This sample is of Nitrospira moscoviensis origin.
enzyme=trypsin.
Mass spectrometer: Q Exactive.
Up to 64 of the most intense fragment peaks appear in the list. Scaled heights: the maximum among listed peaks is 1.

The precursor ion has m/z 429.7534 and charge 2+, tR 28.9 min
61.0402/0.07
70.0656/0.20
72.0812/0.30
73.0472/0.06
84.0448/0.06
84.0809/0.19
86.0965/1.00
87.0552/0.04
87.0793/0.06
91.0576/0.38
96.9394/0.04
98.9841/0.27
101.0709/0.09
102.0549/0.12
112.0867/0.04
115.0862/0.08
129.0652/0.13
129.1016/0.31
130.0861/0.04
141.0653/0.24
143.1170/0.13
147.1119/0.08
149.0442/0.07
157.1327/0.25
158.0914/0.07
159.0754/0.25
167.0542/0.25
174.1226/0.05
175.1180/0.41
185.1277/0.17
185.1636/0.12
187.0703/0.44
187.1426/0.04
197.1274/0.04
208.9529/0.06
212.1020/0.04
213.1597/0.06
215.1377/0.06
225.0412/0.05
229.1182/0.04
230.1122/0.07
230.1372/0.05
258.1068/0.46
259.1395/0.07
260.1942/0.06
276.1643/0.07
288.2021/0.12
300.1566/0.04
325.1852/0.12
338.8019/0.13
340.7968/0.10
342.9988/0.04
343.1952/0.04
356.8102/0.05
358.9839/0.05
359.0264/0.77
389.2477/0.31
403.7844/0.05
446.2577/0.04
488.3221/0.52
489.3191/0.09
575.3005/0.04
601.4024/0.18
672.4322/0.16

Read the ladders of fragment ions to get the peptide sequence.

For the precursor at m/z 429.7534 in charge state 2+, the neutral mass is 857.492 Da.

y ladder, starting at 19.018 for water plus a proton, read from the C-terminus:
y1 175.1180: +156.1002 = R
y2 276.1643: +101.0463 = T
y3 389.2477: +113.0834 = L/I
y4 488.3221: +99.0744 = V
y5 601.4024: +113.0803 = L/I
y6 672.4322: +71.0298 = A
How far from the last y ion to MH+? 186.07 = perhaps W, or A + D, or E + G (order unknown)

The b series is read from the N-terminus and starts from a proton (1.007):
b ion 187.0703: +186.0630 = perhaps W, or A + D, or E + G (order unknown)
b ion 258.1068: +71.0365 = A

Combined: <gap 186.0630>ALVLTR. These steps give only the mass of each gap. Leu and Ile weigh the same, so both are written L.

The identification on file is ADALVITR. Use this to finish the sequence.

AD weighs 186.064, for the gap of 186.0630.
The peptide's calculated mass is 857.497 Da.

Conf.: 99%
Fragment annotation: 175.1180 y1, 276.1643 y2, 389.2477 y3, 488.3221 y4, 601.4024 y5, 672.4322 y6, 187.0703 b2, 258.1068 b3, 158.0914 y1-NH3, 259.1395 y2-NH3, 159.0754 a2, 230.1122 a3, 157.1327 internal AL-CO, 185.1277 internal AL, 185.1636 internal LV-CO, 187.1426 internal IT-CO, 197.1274 internal IT-H2O, 213.1597 internal LV, 215.1377 internal IT, 72.0812 V immonium, 86.0965 L/I immonium, 112.0867 R-NH3 immonium